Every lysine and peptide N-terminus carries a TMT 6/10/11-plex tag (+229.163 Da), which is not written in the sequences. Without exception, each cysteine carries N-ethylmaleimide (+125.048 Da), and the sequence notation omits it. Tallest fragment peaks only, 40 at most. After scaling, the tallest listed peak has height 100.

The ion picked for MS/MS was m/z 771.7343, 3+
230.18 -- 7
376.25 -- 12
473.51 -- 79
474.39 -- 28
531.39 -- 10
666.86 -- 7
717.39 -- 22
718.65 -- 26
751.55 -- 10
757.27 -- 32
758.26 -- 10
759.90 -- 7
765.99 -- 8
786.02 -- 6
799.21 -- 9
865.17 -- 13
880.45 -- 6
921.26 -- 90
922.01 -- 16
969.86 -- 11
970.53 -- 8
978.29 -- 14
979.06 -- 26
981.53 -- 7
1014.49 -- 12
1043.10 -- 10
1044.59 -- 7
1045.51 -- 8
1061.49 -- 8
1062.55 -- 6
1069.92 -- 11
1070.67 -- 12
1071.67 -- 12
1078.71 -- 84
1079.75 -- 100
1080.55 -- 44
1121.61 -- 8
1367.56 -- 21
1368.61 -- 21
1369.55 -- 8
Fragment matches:
ion	m/z
y1	376.25
b3 or y4²⁺	473.51
y5²⁺	531.39
y8²⁺	666.86
b5 or y9²⁺	717.39
y3	718.65
precursor-H2O³⁺	765.99
y10²⁺	799.21
b6	880.45
y12²⁺	921.26
b14²⁺ or y13-H2O²⁺	969.86
y13²⁺	978.29
b7	981.53
y14²⁺	1014.49
y5-NH3	1044.59
y5	1061.49
y5 isotope	1062.55
b9-H2O	1121.61
b11	1367.56
b11 isotope	1368.61
Best candidate: GADIMYTGTLDCWRK (99%)
PTMs: only the fixed ones
Chemical formula: C97[13C]8H163N23[15N]2O29S2
Calculated monoisotopic mass: 2312.1699 Da
Precursor mass error: +4.8 ppm
Intensity explained: 46%
Bond coverage: 10 of 14
Protein match: ADP/ATP translocase 1 (Slc25a4, P48962)
Residues: 246-260
Protein's organism: Mus musculus
Residues whose order the peaks leave open: I4-M5, G8-L10, W13-R14

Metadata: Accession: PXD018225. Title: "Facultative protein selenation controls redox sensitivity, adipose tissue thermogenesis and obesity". Sample origin: Mus musculus. Digest: trypsin. For these measurements the instrument was LTQ Orbitrap Velos and fragmentation was done by CID. Expect fragment mass errors of up to 0.5 m/z.